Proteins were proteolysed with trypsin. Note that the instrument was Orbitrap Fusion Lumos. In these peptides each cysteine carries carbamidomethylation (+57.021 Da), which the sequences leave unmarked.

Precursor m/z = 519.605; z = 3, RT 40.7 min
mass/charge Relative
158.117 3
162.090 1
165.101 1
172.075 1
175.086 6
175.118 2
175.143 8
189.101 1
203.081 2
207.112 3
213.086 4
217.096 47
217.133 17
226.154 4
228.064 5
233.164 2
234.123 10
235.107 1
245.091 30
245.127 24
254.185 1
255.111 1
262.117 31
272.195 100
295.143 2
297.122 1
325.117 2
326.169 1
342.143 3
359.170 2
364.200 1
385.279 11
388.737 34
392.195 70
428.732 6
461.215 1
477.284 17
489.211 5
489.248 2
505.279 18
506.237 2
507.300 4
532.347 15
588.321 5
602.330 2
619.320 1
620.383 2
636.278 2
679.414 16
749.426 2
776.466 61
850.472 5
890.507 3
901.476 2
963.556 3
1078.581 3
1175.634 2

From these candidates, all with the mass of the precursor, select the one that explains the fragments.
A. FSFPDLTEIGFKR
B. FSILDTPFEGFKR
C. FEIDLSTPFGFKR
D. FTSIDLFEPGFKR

A fits best. b and y ions with a match: 10 for A, 3 for B, 2 for C and 2 for D.

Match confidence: 99%
Ions assigned: 175.118: y1 | 507.300: y4 | 620.383: y5 | 749.426: y6 | 850.472: y7 | 963.556: y8 | 1078.581: y9 | 1175.634: y10 | 588.321: y10(2+) | 235.107: b2 | 217.133: y3-NH3(2+) | 217.096: b2-H2O | 461.215: b4-H2O | 207.112: a2